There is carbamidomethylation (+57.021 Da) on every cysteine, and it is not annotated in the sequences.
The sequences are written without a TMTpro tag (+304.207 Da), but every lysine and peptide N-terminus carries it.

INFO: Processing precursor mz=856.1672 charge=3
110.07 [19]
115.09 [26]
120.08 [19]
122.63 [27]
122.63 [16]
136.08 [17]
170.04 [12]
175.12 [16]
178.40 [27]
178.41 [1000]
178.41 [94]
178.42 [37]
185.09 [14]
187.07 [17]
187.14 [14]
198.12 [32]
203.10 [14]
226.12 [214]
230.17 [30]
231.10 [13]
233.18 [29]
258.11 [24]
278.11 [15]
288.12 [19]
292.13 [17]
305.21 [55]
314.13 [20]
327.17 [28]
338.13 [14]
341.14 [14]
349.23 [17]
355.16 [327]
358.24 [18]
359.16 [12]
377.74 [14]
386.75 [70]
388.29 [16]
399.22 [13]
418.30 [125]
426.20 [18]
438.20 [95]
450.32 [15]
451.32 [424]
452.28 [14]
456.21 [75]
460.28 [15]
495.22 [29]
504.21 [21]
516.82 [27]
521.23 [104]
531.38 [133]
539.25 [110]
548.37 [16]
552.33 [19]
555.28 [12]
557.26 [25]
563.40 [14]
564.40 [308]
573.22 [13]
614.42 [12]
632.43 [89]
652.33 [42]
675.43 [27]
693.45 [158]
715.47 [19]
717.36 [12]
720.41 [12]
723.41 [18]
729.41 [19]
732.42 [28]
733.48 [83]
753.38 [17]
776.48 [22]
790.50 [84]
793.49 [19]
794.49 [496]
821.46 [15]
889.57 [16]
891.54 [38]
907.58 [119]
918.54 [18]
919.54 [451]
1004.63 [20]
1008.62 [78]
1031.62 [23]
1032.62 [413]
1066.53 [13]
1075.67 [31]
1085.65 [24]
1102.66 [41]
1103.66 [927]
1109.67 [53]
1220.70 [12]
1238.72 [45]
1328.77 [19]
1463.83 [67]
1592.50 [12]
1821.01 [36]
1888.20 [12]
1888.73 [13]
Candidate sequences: {"IITTGELAPQETTITEIK": 0.99}
Elemental formula: C102[13C]14H198N22[15N]4O37; Monoisotopic mass: 2565.4762 Da; Precursor mass error: +1.4 ppm; Share of listed intensity explained: 68%; Bond coverage: 16 of 17; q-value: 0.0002; Protein: Adenylate kinase isoenzyme 5 (AK5, Q9Y6K8); Stretches of unproven order: P9-Q10
Annotation: 451.32 [y1]; 564.40 [y2]; 693.45 [y3]; 794.49 [y4]; 907.58 [y5]; 1008.62 [y6]; 1109.67 [y7]; 1238.72 [y8]; 1463.83 [y10]; 732.42 [y10++]; 418.30 [b1]; 531.38 [b2]; 632.43 [b3]; 733.48 [b4]; 790.50 [b5]; 919.54 [b6]; 1032.62 [b7]; 1103.66 [b8]; 1328.77 [b10]; 675.43 [y3-H2O]; 776.48 [y4-H2O]; 889.57 [y5-H2O]; 1220.70 [y8-H2O]; 723.41 [y10-H2O++]; 614.42 [b3-H2O]; 715.47 [b4-H2O]; 1085.65 [b8-H2O]; 891.54 [a6]; 1004.63 [a7]; 1075.67 [a8]; 185.09 [int(TT-H2O)]; 187.07 [int(GE)]; 198.12 [int(PQ-CO)]; 203.10 [int(TT)]; 226.12 [int(PQ)]; 231.10 [int(ET)]; 258.11 [int(QE)]; 288.12 [int(TGE)]; 341.14 [int(QET-H2O)]; 355.16 [int(PQE)]; 359.16 [int(QET)]; 426.20 [int(APQE)]; 456.21 [int(PQET)]; 557.26 [int(PQETT)]; 305.21 [whole tag]

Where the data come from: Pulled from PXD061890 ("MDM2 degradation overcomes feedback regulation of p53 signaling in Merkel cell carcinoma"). The sample material stems from Homo sapiens. Cells lysed in 8 M urea/EPPS, reduced (TCEP), alkylated (iodoacetamide), methanol-chloroform precipitated, trypsin digested, TMT labelled and fractionated; analysed on Orbitrap Fusion Lumos. Peptides were generated by digestion with trypsin. Acquisition: HCD on Orbitrap Fusion Lumos.